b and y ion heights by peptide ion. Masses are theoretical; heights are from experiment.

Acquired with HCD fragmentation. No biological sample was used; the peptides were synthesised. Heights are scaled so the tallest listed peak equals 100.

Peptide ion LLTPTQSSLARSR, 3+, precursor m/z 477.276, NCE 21
227.175(20) [b2]
328.223(9) [b3]
452.752(1) [y8 2+]
503.275(1) [y9 2+]
551.802(60) [y10 2+]
602.326(100) [y11 2+]
658.868(10) [y12 2+]

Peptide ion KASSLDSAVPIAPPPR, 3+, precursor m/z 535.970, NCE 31
175.119(3) [y1]
200.139(1) [b2]
233.642(12) [y4 2+]
269.161(4) [y5 2+]
272.172(2) [y2]
345.177(1) [b7 2+]
369.224(15) [y3]
374.229(36) [y7 2+]
380.695(1) [b8 2+]
423.763(1) [y8 2+]
430.230(3) [b9 2+]
466.277(100) [y4]
478.756(5) [b10 2+]
487.287(5) [b5]
537.314(92) [y5]
602.314(9) [b6]
650.398(24) [y6]
689.346(11) [b7]
747.451(95) [y7]
760.384(62) [b8]
859.452(66) [b9]
1069.589(3) [b11]

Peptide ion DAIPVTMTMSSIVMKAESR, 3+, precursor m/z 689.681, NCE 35
175.119(46) [y1]
187.071(60) [b2]
262.151(34) [y2]
295.666(4) [y5 2+]
300.155(28) [b3]
361.187(6) [y6 2+]
391.194(11) [y3]
397.208(3) [b4]
410.721(6) [y7 2+]
462.231(30) [y4]
467.263(2) [y8 2+]
496.277(2) [b5]
510.779(3) [y9 2+]
554.295(11) [y10 2+]
619.815(15) [y11 2+]
670.339(37) [y12 2+]
721.366(33) [y6]
735.859(23) [y13 2+]
786.383(100) [y14 2+]
820.435(37) [y7]
835.917(17) [y15 2+]
884.444(75) [y16 2+]
933.519(14) [y8]
1020.551(16) [y9]
1107.583(28) [y10]
1238.623(12) [y11]
1339.671(8) [y12]

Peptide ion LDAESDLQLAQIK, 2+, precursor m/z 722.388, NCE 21
147.113(33) [y1]
229.118(50) [b2]
260.197(41) [y2]
300.155(40) [b3]
388.255(52) [y3]
407.263(1) [y7 2+]
429.198(49) [b4]
459.293(63) [y4]
508.293(3) [y9 2+]
516.230(15) [b5]
572.377(48) [y5]
572.814(5) [y10 2+]
608.333(52) [y11 2+]
631.257(23) [b6]
665.846(6) [y12 2+]
700.435(53) [y6]
744.341(21) [b7]
813.519(29) [y7]
872.400(21) [b8]
928.546(37) [y8]
985.484(23) [b9]
1015.578(100) [y9]
1056.521(21) [b10]
1144.621(29) [y10]
1184.579(17) [b11]
1215.658(28) [y11]
1297.663(15) [b12]
1330.685(10) [y12]

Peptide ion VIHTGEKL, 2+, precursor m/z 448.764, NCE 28
132.102(19) [y1]
213.160(12) [b2]
260.197(19) [y2]
342.687(100) [y6 2+]
350.219(35) [b3]
383.216(4) [b7 2+]
389.239(2) [y3]
399.229(14) [y7 2+]
446.261(17) [y4]
451.266(6) [b4]
508.288(4) [b5]
547.309(45) [y5]
637.330(17) [b6]
684.367(75) [y6]
765.425(7) [b7]
797.452(8) [y7]

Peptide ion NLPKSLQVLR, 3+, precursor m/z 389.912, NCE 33
175.119(19) [y1]
194.139(1) [y3 2+]
228.134(8) [b2]
288.203(15) [y2]
387.271(24) [y3]
422.274(12) [y7 2+]
453.282(2) [b4]
470.801(18) [y8 2+]
515.330(18) [y4]
628.414(16) [y5]
653.398(1) [b6]
715.446(100) [y6]
843.541(23) [y7]

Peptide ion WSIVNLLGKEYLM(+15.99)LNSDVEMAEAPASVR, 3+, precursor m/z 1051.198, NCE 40
175.119(41) [y1]
265.158(2) [y5 2+]
274.119(35) [b2]
274.187(9) [y2]
361.219(10) [y3]
387.203(12) [b3]
432.257(7) [y4]
486.271(7) [b4]
529.309(100) [y5]
570.824(2) [b10 2+]
600.346(89) [y6]
713.398(8) [b6]
729.389(42) [y7]
738.343(2) [y14 2+]
800.426(48) [y8]
826.482(2) [b7]
931.467(16) [y9]
1060.509(16) [y10]
1140.641(7) [b10]
1159.578(8) [y11]
1176.584(3) [b20 2+]
1274.604(5) [y12]
1303.704(4) [b11]
1361.637(4) [y13]
1416.789(4) [b12]
1475.679(4) [y14]
1588.764(3) [y15]

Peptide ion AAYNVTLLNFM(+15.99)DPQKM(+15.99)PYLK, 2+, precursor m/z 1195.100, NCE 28
260.197(5) [y2]
420.188(17) [b4]
519.256(20) [b5]
520.313(81) [y4]
620.304(27) [b6]
667.348(30) [y5]
733.388(27) [b7]
795.443(10) [y6]
846.472(40) [b8]
885.452(6) [y14 2+]
935.976(23) [y15 2+]
960.515(11) [b9]
985.510(11) [y16 2+]
1020.555(100) [y8]
1042.531(15) [y17 2+]
1065.505(5) [b18 2+]
1107.583(17) [b10]
1122.047(4) [b19 2+]
1124.063(11) [y18 2+]
1135.582(13) [y9]
1282.617(6) [y10]
1369.646(16) [b12]
1543.728(27) [y12]
1656.812(5) [y13]
1870.944(5) [y15]